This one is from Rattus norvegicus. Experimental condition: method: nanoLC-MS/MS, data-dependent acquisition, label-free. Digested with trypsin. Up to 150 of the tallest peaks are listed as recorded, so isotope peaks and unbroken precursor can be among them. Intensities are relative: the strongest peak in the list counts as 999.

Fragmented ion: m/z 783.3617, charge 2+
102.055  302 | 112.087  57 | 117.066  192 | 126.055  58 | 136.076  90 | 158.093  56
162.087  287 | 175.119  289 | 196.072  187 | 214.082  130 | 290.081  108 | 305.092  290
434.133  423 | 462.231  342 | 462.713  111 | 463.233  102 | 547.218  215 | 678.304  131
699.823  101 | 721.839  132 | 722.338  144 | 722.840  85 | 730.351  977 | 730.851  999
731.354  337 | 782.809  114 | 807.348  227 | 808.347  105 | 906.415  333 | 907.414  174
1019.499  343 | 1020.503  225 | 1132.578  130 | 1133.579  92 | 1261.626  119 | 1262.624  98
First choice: [+57.0215]-SC[+57.0215]EILVETDASER (0.85)
Mods: carbamidomethylation on the N-terminus and carbamidomethylation on C2; Calculated mass: 1564.7039 Da; Intensity explained: 54%; Taxon: Rattus norvegicus; Stretches of unproven order: S1-C2, T8-D9, A10-E12
What each peak is:
| m/z | ion |
|---|---|
| 102.055 | Imm-E |
| 112.087 | Imm-R-17 |
| 117.066 | a1 |
| 158.093 | y1-17 |
| 175.119 | y1 |
| 290.081 | internal-C[+57.0215]E |
| 305.092 | b2 |
| 434.133 | b3 |
| 462.231 | y4 |
| 463.233 | y4 M+1 |
| 547.218 | b4 |
| 678.304 | y6 |
| 807.348 | y7 |
| 808.347 | y7 M+1 |
| 906.415 | y8 |
| 907.414 | y8 M+1 |
| 1019.499 | y9 |
| 1020.503 | y9 M+1 |
| 1132.578 | y10 |
| 1133.579 | y10 M+1 |
| 1261.626 | y11 |
| 1262.624 | y11 M+1 |